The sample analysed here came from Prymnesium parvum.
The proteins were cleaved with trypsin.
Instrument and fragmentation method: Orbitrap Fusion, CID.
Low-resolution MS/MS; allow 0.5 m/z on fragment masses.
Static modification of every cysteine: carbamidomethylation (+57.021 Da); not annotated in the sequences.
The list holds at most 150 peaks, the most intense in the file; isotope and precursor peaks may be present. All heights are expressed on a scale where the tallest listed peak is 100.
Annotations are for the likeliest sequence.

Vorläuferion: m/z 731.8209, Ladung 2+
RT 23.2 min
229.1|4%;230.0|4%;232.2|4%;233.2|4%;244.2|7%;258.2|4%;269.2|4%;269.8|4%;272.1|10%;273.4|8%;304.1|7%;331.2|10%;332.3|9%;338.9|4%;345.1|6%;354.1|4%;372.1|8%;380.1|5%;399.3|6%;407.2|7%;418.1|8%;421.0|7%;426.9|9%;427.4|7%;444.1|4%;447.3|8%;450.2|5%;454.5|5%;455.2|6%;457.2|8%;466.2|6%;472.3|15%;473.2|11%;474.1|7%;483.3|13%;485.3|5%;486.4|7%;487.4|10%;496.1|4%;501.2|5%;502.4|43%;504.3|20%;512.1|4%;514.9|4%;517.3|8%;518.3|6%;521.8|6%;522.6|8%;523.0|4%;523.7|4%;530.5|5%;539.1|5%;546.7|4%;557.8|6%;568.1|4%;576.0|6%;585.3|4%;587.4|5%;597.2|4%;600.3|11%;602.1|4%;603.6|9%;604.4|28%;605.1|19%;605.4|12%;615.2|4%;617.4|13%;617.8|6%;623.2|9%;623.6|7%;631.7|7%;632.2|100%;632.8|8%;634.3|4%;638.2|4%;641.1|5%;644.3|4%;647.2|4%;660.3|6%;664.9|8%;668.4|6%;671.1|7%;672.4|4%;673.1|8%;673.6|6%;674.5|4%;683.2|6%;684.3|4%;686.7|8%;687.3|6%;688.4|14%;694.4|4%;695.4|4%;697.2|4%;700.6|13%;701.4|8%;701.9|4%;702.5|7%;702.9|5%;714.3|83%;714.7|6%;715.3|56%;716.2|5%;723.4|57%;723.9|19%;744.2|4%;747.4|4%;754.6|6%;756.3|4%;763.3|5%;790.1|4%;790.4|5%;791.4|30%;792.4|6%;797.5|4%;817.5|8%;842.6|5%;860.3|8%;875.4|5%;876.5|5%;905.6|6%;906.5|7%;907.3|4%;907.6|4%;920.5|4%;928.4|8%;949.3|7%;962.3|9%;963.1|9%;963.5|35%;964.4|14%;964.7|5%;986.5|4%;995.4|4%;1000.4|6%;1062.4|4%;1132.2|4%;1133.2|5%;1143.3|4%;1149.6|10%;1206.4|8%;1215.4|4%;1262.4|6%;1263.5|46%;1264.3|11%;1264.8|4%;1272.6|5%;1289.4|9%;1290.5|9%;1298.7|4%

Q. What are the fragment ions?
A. 331.2 y3 +GVR | 517.3 y5 +GE | 604.4 y6 +S | 790.4 y8 +GE | 962.3 y10 +GD | 1262.4 y14 | 632.2 y14++ | 258.2 b3 +TVG | 372.1 b5 +GG | 501.2 b6 +E | 673.1 b8 +GD | 354.1 b5-H2O | 483.3 b6-H2O | 928.4 b11-H2O

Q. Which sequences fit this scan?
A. TVGGGEGDGESGEGVR [0.99]